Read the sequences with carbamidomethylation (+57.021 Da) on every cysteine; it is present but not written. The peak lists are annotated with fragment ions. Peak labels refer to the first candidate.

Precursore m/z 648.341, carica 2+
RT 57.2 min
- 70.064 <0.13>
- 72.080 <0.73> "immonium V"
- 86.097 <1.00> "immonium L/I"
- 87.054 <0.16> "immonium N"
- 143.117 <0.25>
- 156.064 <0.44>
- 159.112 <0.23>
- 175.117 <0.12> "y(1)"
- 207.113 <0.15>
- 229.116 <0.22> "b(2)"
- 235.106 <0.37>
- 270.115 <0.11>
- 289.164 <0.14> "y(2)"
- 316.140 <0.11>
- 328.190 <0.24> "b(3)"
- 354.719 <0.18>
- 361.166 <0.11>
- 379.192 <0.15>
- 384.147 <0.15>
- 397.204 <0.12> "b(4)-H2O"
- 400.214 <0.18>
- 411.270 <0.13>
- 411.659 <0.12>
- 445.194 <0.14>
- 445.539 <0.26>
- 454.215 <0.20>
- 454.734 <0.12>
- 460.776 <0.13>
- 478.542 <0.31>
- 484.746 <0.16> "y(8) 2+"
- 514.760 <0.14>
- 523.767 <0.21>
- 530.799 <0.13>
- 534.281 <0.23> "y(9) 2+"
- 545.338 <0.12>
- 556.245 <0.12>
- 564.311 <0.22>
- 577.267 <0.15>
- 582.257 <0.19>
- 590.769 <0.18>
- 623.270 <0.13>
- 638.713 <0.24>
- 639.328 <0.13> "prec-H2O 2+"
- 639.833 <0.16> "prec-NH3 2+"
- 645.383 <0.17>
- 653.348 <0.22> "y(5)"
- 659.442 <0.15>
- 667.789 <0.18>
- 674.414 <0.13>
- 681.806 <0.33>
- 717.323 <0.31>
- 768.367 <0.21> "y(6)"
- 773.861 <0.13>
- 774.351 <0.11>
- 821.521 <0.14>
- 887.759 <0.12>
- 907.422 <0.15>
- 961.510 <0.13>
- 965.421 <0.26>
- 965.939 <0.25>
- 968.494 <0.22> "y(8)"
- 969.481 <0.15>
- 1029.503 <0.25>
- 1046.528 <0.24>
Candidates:
#1 (fo)-SLVSLDLNHNR (65%)
#2 S(fo)LVSLDLNHNR (25%)
The doubt is over which residue is modified.
Source protein: Polygalacturonase inhibitor (L484_028058, W9SID6)
Location: 265-275
Observed mass: 1294.667 Da

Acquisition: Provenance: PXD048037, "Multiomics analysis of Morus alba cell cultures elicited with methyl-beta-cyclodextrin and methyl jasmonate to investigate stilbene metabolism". The sample is from Morus alba. The sample: material: suspension culture cells; extract: total protein, phenol extraction, tryptic digest; treatment: control (unelicited); time: 72 h. Enzyme used for proteolysis: trypsin. Which instrument and fragmentation? 6550 iFunnel Q-TOF LC/MS and CID.